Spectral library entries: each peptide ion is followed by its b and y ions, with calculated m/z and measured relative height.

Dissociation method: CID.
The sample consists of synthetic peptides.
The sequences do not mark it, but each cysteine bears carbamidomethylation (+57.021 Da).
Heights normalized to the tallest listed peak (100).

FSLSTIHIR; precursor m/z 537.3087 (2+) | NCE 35
175.119	9	y1
235.108	14	b2
269.677	2	y4^2+
288.203	20	y2
320.200	3	y5^2+
348.192	3	b3
363.716	15	y6^2+
420.259	89	y7^2+
425.262	50	y3
435.224	7	b4
463.775	47	y8^2+
639.394	44	y5
649.356	5	b6
726.426	100	y6
786.414	15	b7
839.510	41	y7
899.499	16	b8
926.542	9	y8

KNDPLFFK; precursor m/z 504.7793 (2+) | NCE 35
147.113	2	y1
228.116	1	b4^2+
243.145	3	b2
294.181	12	y2
358.172	53	b3
383.710	3	y6^2+
431.727	6	b7^2+
440.732	5	y7^2+
441.250	21	y3
455.225	3	b4
554.334	72	y4
568.309	5	b5
651.386	100	y5
715.377	15	b6
766.413	17	y6
862.446	16	b7
880.456	73	y7

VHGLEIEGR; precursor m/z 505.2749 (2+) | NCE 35
232.140	8	y2
237.135	37	b2
294.156	6	b3
361.183	2	y3
387.211	2	y7^2+
407.240	5	b4
455.741	57	y8^2+
474.267	6	y4
536.283	4	b5
603.310	11	y5
649.367	3	b6
716.394	8	y6
773.415	100	y7
778.409	7	b7